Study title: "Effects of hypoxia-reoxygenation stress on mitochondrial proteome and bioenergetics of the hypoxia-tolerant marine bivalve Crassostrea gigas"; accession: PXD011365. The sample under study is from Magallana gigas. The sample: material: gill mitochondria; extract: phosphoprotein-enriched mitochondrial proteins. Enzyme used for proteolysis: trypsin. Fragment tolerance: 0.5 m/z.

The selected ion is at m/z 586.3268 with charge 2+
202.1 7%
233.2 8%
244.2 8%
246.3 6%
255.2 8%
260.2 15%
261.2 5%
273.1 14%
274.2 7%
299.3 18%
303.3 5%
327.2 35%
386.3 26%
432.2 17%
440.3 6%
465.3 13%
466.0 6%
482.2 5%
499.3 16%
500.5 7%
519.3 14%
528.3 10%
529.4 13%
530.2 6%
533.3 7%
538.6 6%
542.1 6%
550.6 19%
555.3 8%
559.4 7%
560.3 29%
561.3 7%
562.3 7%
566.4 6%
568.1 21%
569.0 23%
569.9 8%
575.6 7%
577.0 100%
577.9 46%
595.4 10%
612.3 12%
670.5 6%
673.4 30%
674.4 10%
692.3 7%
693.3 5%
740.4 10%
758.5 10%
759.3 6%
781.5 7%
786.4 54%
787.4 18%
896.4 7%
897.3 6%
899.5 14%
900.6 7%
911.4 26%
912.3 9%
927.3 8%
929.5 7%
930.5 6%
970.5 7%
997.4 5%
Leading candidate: NSAIILQEQR [confident]
Error: +2.9 ppm; Intensity explained: 49%; Bond coverage: 9 of 9
Peak annotations: {"577.0": "prec-H2O²⁺", "786.4": "y6", "673.4": "y5", "560.3": "y4", "386.3": "b4", "787.4": "y6 13C", "432.2": "y3", "499.3": "b5", "273.1": "b3", "899.5": "y7", "529.4": "y9²⁺", "612.3": "b6", "740.4": "b7", "595.4": "b6-NH3", "674.4": "y5 13C", "255.2": "b3-H2O", "970.5": "y8", "900.6": "y7 13C", "202.1": "b2", "561.3": "y4 13C", "997.4": "b9", "303.3": "y2", "482.2": "b5-NH3"}